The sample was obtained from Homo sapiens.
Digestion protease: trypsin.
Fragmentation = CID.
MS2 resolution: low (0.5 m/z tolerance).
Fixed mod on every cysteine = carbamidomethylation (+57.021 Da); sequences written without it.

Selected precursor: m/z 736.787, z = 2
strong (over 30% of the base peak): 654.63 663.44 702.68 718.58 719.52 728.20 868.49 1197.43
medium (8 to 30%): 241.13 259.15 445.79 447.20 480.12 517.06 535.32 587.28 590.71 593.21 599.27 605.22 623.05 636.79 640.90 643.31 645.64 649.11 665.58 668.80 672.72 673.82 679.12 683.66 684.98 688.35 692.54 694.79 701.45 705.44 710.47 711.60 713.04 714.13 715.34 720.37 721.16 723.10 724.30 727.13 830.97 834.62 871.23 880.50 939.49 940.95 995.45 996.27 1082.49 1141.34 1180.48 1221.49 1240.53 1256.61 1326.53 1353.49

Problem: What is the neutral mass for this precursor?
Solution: 1471.559 Da. Working: subtract the proton mass 1.00728 from the m/z, then multiply by 2.

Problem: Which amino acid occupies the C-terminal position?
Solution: Glutamate, i.e. E.

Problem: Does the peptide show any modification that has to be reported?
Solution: No modifications to list.

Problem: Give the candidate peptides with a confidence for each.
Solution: SEDDSAKFDSNEE
Confidence: 0.99

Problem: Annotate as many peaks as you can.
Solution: 663.44 -> b12²⁺, 728.20 -> p-H2O²⁺, 868.49 -> y7, 587.28 -> b6-H2O, 715.34 -> b7-H2O, 995.45 -> b9, 1256.61 -> y11, 1141.34 -> y10, 939.49 -> y8, 605.22 -> b6, 1082.49 -> b10, 880.50 -> b8, 996.27 -> b9 iso1, 259.15 -> y2-H2O, 447.20 -> b4, 593.21 -> y5

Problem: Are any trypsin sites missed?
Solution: Yes: after K7 (1 in all).

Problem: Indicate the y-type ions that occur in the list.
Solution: y5, y7, y8, y10 and y11.

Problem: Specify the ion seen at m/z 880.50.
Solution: m/z 880.50 corresponds to b8, i.e. the first 8 residues (SEDDSAKF), charge 1+.